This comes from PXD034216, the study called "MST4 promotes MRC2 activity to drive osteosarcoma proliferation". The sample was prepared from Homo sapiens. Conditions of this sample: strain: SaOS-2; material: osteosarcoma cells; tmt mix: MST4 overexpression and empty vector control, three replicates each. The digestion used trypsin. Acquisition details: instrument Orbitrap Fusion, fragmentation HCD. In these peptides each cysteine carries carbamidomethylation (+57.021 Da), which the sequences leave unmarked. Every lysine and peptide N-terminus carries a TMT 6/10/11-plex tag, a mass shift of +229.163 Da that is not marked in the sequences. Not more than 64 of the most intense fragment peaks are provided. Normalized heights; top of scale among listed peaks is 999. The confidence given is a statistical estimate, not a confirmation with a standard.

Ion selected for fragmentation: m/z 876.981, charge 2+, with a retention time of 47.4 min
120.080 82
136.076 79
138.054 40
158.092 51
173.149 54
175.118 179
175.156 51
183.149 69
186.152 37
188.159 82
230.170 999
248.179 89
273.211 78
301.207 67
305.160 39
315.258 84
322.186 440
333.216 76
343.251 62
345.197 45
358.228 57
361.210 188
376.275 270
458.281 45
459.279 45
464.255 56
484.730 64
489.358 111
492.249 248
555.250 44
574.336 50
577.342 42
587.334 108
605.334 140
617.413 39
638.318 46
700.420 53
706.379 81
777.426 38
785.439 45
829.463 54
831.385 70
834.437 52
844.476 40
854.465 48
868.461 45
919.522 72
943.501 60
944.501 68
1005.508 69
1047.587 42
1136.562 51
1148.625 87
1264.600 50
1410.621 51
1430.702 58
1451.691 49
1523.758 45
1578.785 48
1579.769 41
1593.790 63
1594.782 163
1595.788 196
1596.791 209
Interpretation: MMITQGNMQLK
Posterior probability: 0.99
Other candidates: none
PTMs: only the fixed ones; Theoretical neutral mass: 1751.9502 Da; From protein: LYR motif-containing protein 2 (LYRM2, Q9NU23); Location: 67-77; Neutral mass: 1751.947 Da; Order not shown by the fragments: G6-N7
Ion assignments:
| m/z | ion |
|---|---|
| 376.275 | y1 |
| 489.358 | y2 |
| 617.413 | y3 |
| 919.522 | y6 |
| 1047.587 | y7 |
| 1148.625 | y8 |
| 361.210 | b1 |
| 492.249 | b2 |
| 605.334 | b3 |
| 706.379 | b4 |
| 834.437 | b5 |
| 1005.508 | b7 |
| 1264.600 | b9 |
| 333.216 | a1 |
| 464.255 | a2 |
| 577.342 | a3 |
| 868.461 | parent-NH3++ |
| 230.170 | whole tag |